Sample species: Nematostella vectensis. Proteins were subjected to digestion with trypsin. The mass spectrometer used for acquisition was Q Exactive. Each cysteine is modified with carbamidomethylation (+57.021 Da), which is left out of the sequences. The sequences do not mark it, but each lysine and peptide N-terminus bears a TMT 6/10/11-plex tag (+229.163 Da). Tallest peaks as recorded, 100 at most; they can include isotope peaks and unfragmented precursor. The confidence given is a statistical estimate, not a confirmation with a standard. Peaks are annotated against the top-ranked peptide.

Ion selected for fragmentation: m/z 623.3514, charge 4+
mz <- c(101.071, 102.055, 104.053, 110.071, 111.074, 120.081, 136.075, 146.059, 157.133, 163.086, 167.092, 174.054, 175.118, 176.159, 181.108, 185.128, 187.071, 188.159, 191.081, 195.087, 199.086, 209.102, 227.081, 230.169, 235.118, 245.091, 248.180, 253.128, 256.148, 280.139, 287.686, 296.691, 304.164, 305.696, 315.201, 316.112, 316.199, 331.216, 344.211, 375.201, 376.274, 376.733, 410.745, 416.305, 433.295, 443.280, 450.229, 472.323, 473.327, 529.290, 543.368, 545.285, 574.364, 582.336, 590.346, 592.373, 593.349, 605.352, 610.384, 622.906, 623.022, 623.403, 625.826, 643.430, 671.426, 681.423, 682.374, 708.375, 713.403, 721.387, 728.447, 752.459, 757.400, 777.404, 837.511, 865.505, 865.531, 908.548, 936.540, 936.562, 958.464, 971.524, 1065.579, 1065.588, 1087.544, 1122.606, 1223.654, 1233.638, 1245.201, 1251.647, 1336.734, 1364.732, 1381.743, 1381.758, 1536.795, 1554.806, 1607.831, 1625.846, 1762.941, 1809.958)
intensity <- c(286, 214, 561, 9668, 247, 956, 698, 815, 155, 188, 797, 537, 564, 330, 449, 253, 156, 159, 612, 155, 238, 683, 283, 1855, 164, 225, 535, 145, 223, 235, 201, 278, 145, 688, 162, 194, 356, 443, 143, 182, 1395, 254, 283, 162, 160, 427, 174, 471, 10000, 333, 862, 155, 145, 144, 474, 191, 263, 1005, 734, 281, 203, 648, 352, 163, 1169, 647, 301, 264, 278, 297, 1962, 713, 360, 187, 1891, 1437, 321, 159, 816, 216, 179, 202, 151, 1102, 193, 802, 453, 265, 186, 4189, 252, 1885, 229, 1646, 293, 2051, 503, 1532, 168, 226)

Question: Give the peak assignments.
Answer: immonium Q 101.071; immonium E 102.055; immonium H 110.071; immonium H 13C 111.074; internal-AL-CO 157.133; internal-GH-CO 167.092; internal-HA-CO 181.108; internal-AL 185.128; internal-EG 187.071; internal-GH 195.087; internal-HA 209.102; cleaved tag 230.169; internal-HP 235.118; internal-AAH 280.139; internal-LW(+3.99) 304.164; y3++ 305.696; internal-EGE 316.112; b1 331.216; internal-LW(+3.99)A 375.201; y1 376.274; y5++ 376.733; a2 416.305; y2 473.327; b3 543.368; y3-H2O 592.373; y3 610.384; a4 643.430; b4 671.426; y4 681.423; y11++ 713.403; b5 728.447; y5 752.459; a6 837.511; b6 865.505; a7 908.548; b7 936.540; b8 1065.588; b9 1122.606; a10 1223.654; b10-H2O 1233.638; b10 1251.647; a11 1336.734; b11 1364.732; b12-H2O 1536.795; b12 1554.806; b13-H2O 1607.831; b13 1625.846; y14 1762.941; b15 1809.958

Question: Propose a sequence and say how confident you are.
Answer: TIVQGHAEGELW(+3.99)ALAAHPK
Confidence: 90%

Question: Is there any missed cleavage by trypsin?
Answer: Missed sites: 0.

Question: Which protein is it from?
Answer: Echinoderm microtubule-associated protein-like 6 (NEMVEDRAFT_v1g83511, A7RIZ6), residues 318 to 336.